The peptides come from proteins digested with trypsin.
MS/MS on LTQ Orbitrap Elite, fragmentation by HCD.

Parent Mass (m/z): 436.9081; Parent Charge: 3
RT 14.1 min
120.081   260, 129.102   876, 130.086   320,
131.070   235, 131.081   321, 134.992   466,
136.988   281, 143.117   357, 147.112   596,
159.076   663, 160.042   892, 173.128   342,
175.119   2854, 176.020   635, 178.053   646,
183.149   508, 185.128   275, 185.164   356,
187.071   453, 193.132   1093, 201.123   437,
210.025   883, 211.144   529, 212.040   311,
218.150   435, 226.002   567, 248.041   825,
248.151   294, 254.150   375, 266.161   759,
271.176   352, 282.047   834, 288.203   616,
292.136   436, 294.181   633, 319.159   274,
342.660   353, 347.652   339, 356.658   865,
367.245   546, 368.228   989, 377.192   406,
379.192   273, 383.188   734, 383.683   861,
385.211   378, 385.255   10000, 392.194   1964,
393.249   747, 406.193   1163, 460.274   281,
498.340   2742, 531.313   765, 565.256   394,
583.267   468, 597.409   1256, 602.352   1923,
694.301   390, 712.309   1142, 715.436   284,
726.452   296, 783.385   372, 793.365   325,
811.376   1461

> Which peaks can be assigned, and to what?
y1+ (175.119); y2+ (288.203); y3+ (385.255); y3++ (193.132); y4+ (498.340); y5+ (597.409); y6+ (726.452); b2+ (266.161); b5+ (583.267); b5++ (292.136); b6+ (712.309); b6++ (356.658); b7+ (811.376); b7++ (406.193); y2-NH3+ (271.176); y3-H2O+ (367.245); y3-NH3+ (368.228); b2-H2O+ (248.151); b3-H2O+ (379.192); b5-H2O+ (565.256); b6-H2O+ (694.301); b6-H2O++ (347.652); b7-H2O+ (793.365); a7+ (783.385); int GE-CO (159.076); int IP-CO (183.149); int GE (187.071); int IP (211.144)

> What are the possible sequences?
#1 HKMGEEVIPLR - 99%

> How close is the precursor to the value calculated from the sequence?
Since the calculated m/z is 436.9079, the error works out to +0.4 ppm.

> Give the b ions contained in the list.
b2, b5, b6 and b7.

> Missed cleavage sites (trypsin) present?
Yes; the enzyme missed 1, after K2.